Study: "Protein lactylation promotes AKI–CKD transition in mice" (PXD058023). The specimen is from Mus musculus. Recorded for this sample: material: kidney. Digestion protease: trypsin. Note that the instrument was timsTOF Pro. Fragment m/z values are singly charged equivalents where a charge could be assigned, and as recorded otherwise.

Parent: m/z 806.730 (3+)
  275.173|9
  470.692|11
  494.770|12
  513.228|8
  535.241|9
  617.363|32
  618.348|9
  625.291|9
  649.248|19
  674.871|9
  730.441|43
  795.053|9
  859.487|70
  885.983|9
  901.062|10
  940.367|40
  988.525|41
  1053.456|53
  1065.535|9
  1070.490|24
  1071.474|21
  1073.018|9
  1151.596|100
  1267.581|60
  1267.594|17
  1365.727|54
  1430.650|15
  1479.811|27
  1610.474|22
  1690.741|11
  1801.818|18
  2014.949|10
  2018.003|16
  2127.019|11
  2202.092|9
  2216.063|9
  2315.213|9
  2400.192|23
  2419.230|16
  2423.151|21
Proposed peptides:
1. AEAETM[Oxidation]YQIK[hydroxyisobutyryl]YEELQTLAGK: highly likely
Molecular formula: C106H168N24O38S; Matched intensity: 63%; Bond coverage: 10 of 19; Protein match: Keratin, type II cytoskeletal 8 (Krt8, P11679); Observed mass: 2417.168 Da
What each peak is: 275.173: y3; 494.770: y9++; 535.241: internal YEEL; 617.363: y6; 625.291: b10-H2O++; 649.248: b6; 730.441: y7; 859.487: y8; 940.367: b8; 988.525: y9; 1053.456: b9; 1065.535: y17-NH3++; 1151.596: y10; 1267.594: b10; 1365.727: y11; 1430.650: b11; 1801.818: b14; 2018.003: y16; 2127.019: b17-NH3